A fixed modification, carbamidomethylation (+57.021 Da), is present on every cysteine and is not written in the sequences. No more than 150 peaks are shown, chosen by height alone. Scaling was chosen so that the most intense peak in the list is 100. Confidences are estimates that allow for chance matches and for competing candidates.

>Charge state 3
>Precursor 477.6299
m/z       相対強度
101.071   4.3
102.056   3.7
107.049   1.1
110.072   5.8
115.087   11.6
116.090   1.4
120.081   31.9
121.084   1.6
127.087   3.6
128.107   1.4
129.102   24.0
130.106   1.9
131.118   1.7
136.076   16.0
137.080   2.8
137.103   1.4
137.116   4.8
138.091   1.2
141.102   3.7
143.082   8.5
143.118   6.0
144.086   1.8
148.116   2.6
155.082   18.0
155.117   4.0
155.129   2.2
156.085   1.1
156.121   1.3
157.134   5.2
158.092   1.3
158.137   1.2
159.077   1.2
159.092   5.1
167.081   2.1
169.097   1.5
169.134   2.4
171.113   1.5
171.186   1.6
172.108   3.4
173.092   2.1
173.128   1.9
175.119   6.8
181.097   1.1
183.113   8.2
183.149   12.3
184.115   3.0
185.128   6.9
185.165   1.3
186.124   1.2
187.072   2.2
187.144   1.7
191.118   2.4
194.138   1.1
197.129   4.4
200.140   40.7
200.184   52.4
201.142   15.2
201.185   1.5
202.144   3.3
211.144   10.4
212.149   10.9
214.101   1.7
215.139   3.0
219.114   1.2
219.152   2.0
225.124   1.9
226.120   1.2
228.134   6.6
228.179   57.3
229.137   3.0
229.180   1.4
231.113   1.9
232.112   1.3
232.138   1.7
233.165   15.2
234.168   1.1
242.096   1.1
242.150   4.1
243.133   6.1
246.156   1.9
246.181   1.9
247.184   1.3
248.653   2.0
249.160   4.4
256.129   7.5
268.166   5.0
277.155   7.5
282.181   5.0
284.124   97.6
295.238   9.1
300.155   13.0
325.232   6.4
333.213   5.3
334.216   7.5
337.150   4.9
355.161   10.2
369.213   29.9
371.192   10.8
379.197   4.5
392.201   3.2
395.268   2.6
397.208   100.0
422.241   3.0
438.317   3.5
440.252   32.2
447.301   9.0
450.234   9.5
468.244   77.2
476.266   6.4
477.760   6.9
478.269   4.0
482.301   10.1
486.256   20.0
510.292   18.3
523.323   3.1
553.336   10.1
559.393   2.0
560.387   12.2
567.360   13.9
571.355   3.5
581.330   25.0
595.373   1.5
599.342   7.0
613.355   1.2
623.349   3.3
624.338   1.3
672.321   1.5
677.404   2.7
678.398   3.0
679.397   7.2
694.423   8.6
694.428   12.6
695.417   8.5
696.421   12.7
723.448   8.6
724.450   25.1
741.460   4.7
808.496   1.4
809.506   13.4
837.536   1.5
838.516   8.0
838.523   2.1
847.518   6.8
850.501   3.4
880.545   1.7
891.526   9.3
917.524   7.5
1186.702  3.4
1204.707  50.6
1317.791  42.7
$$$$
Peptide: ILFR(+10.01)PVTAQLPR(+10.01) (doubtful)
Assigned peaks:
y1: 185.128
y2: 282.181
y3: 395.268
y4: 523.323
y6: 695.417
y8: 891.526
y10: 1204.707
y11: 1317.791
b7: 837.536
y6-H2O: 677.404
y10-H2O: 1186.702
b9-NH3^2: 510.292
imm Q: 101.071
imm F: 120.081
imm F iso1: 121.084

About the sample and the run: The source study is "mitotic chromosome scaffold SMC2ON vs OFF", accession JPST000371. The sample is from Gallus gallus. For digestion, trypsin was used. Spectra were acquired on LTQ Orbitrap Velos.